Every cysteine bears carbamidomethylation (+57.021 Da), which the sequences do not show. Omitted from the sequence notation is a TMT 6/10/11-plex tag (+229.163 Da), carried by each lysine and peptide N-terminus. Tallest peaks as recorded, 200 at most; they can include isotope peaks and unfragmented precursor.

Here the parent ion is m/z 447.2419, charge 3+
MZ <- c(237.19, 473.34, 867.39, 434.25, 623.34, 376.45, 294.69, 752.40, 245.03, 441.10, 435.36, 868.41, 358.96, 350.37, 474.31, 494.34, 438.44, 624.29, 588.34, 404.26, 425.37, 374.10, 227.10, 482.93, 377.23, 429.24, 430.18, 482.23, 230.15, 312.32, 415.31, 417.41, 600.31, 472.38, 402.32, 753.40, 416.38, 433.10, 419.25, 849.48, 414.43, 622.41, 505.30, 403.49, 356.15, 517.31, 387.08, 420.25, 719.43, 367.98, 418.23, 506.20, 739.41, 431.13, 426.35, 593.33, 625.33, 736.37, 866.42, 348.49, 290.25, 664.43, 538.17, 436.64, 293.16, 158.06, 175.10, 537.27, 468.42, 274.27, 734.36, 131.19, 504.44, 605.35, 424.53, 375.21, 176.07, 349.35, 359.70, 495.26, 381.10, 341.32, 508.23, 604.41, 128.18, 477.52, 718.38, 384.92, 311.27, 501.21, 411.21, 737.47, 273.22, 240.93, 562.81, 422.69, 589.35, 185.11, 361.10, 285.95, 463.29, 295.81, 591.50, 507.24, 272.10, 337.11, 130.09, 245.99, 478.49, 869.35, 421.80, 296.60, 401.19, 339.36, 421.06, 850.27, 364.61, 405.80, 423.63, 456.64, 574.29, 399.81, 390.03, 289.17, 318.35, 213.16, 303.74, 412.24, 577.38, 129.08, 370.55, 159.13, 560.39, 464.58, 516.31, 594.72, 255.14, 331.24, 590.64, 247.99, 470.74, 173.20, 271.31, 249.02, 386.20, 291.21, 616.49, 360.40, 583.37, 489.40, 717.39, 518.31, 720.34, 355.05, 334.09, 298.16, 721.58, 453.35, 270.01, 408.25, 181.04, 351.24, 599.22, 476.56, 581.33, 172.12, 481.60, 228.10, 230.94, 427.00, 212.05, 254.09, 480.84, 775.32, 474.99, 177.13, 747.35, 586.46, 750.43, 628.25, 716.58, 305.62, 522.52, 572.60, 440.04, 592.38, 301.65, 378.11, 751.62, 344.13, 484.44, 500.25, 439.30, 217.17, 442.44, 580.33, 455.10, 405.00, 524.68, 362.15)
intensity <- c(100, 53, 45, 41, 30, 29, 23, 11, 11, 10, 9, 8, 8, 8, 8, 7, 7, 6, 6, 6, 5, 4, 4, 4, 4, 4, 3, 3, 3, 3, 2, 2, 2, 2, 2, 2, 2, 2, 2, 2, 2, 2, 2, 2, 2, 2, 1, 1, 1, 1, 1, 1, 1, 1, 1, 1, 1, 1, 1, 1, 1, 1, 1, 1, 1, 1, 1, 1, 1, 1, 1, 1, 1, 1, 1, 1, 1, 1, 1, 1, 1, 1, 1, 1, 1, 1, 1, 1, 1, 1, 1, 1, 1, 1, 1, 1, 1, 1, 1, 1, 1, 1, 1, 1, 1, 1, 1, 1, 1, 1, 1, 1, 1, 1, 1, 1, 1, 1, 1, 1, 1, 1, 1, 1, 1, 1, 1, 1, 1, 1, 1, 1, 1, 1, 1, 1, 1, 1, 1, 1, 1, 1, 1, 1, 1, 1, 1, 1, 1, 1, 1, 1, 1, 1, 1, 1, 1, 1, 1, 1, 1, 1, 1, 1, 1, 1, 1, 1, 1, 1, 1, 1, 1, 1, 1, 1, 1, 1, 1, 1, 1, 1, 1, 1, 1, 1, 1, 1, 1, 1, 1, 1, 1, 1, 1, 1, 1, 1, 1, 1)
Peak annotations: {"473.34": "y2 +PK", "237.19": "y2 2+", "588.34": "y3 +D", "294.69": "y3 2+", "494.34": "b2 +TY", "623.34": "b3 +E", "752.40": "b4 +E", "867.39": "b5 +D", "434.25": "b5 2+", "482.93": "b6 2+ +P", "425.37": "b5-H2O 2+", "376.45": "y1 or b4 2+", "474.31": "y2 iso1", "495.26": "b2 iso1", "589.35": "y3 iso1", "624.29": "b3 iso1", "753.40": "b4 iso1", "868.41": "b5 iso1"}
Leading candidate: TYEEDPK, 99%
Mods: only the fixed ones
Chemical formula: C54[13C]8H96N10[15N]2O20
Precursor error: -2.5 ppm
Share of listed intensity explained: 66%
Protein match: ATP-dependent RNA helicase DHX29 (DHX29, Q7Z478)
Residues: 209-215
Organism: Homo sapiens
Residues the ladder does not order: T1-Y2

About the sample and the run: The sample material stems from Homo sapiens. The sample: fraction: 5. Digestion enzyme: trypsin. The measurements used Orbitrap Fusion Lumos as the mass spectrometer and CID for fragmentation. Fragment tolerance: 0.5 m/z.